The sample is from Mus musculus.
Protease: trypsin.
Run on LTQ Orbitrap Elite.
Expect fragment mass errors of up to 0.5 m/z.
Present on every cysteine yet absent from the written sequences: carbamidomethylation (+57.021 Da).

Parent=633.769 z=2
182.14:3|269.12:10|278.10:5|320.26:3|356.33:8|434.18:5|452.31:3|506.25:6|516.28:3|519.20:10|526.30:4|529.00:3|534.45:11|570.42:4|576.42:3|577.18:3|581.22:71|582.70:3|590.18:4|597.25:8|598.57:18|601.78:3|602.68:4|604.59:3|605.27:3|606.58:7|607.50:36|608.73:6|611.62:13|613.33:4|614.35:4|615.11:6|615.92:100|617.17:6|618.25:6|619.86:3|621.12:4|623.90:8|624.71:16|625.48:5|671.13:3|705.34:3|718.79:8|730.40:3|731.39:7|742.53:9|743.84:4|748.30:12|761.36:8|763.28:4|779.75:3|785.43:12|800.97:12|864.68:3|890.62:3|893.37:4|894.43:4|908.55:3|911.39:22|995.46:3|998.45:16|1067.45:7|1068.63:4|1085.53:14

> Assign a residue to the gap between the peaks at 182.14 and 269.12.
The spacing of 86.98 matches serine (S), whose residue mass is 87.03.

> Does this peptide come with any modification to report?
Yes, the peptide bears oxidation on M5.

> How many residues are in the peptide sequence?
A total of 12 residues.

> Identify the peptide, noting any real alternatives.
ALSSM(+15.99)GANYSSY
Match probability: 99%

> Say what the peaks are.
y1 182.14, y2 269.12, y3 356.33, b5 506.25, y4 519.20, prec-18^2 624.71, b8-18 730.40, b8-17 731.39, b8 748.30, y7 761.36, b9-18 893.37, b9-17 894.43, b9 911.39, y9 995.46, b10 998.45, b11-18 1067.45, b11-18 iso1 1068.63, b11 1085.53

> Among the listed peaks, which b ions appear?
b5, b8, b9, b10 and b11.

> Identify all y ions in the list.
y1, y2, y3, y4, y7 and y9.

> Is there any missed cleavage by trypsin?
There are none.